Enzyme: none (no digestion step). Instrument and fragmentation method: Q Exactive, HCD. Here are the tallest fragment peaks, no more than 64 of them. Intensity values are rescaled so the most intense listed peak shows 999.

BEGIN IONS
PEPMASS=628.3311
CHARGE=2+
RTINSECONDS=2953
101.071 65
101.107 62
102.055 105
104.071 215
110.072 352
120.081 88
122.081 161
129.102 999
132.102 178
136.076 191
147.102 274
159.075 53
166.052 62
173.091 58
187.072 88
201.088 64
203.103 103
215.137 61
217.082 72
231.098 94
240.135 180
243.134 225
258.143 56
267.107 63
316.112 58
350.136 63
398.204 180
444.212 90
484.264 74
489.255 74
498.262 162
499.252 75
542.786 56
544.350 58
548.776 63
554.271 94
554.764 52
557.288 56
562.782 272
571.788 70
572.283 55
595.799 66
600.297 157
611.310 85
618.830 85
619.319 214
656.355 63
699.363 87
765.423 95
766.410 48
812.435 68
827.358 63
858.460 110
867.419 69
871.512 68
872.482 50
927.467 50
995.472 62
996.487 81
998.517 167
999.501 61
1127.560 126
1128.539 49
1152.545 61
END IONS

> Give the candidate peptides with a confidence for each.
KEADLVTTHEL [high]

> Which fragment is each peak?
101.11: a1+ | 102.06: Imm-E | 110.07: Imm-H | 132.10: y1+ | 159.08: internal AD-CO | 173.09: internal EA-CO | 187.07: internal AD | 201.09: internal EA | 203.10: internal TT | 240.14: b2-H2O+ | 243.13: y2-H2O+ | 258.14: b2+ | 267.11: internal HE | 316.11: internal EAD | 398.20: y3+ | 444.21: b4+ | 489.26: b9-H2O++ | 498.26: b9++ | 499.25: y4+ | 554.27: b10-NH3++ | 557.29: b5+ | 562.78: b10++ | 600.30: y5+ | 619.32: parent-H2O++ | 656.36: b6+ | 699.36: y6+ | 858.46: b8+ | 927.47: y8+ | 998.52: y9+ | 1127.56: y10+

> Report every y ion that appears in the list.
y1, y3, y4, y5, y6, y8, y9 and y10.

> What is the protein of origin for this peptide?
Disintegrin and metalloproteinase domain-containing protein 17 (ADAM17, P78536), residues 397 to 407.

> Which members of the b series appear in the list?
b2, b4, b5, b6, b8, b9 and b10.

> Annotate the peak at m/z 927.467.
m/z 927.467 is labelled y8+, which refers to the last 8 residues (DLVTTHEL), charge 1+.